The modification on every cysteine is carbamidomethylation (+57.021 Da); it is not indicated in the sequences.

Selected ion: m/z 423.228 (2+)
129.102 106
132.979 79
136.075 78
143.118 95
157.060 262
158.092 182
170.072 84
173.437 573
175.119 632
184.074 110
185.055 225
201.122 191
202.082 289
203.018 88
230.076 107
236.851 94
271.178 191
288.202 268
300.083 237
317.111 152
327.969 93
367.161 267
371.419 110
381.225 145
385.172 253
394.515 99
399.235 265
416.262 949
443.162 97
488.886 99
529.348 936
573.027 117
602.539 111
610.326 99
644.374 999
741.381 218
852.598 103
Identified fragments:
| m/z | ion |
|---|---|
| 175.12 | y1 +R |
| 288.20 | y2 +I |
| 416.26 | y3 +Q |
| 529.35 | y4 +L |
| 644.37 | y5 +D |
| 202.08 | b2 +SN |
| 317.11 | b3 +D |
| 158.09 | y1-NH3 |
| 271.18 | y2-NH3 |
| 399.24 | y3-NH3 |
| 741.38 | y6-NH3 |
| 184.07 | b2-H2O |
| 185.06 | b2-NH3 |
| 300.08 | b3-NH3 |
| 230.08 | internal ND |
Rank 1: SNDLQIR
Certainty: secure
Close rivals: -
Modifications: none | Molecular formula: C34H60N12O13 | Bond coverage: 5 of 6 | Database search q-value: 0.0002

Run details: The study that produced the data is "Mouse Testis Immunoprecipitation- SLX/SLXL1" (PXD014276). The sample was obtained from Mus musculus. Immunoprecipitation of SLX/SLXL1 from mouse testis lysate followed by mass spectrometry. Testes from wild type, Slx knockout, Slxl1 knockout and double knockout males were compared to identify interacting proteins. Testis lysate IP with SLX/SLXL1 antibody on protein A Dynabeads, on-bead trypsin digestion, C18 desalting, nano LC (C18 50 cm, 180 min gradient), Orbitrap Fusion, data-dependent CID. The protease used was trypsin. Fragmentation mode: HCD.